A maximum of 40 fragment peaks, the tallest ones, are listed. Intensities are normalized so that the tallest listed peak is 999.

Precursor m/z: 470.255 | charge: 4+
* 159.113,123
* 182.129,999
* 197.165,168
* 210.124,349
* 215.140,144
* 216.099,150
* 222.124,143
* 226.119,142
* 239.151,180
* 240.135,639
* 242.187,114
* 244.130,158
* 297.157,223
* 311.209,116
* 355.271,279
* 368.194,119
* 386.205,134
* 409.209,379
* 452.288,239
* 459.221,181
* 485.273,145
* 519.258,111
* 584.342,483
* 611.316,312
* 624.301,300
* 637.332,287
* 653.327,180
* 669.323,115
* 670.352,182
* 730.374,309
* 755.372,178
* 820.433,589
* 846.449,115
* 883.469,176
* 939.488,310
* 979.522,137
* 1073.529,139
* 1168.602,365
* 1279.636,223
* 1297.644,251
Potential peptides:
1) KLINDSVEKQVSQKDF [90%]
Chemical formula: C82H136N22O28 | Share of listed intensity explained: 27% | Species: Caenorhabditis elegans | Order taken from the database: K1-L2, N4-D5, S6-E8, K9-V11, S12-Q13, K14-F16
Fragment matches: 242.187 (b2), 355.271 (b3), 368.194 (int(EKQ-H2O)), 386.205 (int(EKQ)), 409.209 (y3), 452.288 (b4-NH3), 459.221 (int(SQKD)), 485.273 (int(VEKQ)), 519.258 (y4-H2O), 584.342 (b5), 624.301 (y5), 979.522 (y8)

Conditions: Species of origin: Caenorhabditis elegans. Experimental condition: strain: syp-4::ha(ie29); gfp::cosa-1(meIs8); genotype: HA-tagged SYP-4, GFP-tagged COSA-1; material: meiotic nuclei from germline; time: young adult (48 hours after L1); medium: peptone-enriched nematode growth medium with E. coli OP50; treatment: bait: anti-HA antibody (SYP-4::HA); extract: anti-HA immunoprecipitation, in-gel digestion. Proteins were digested with chymotrypsin.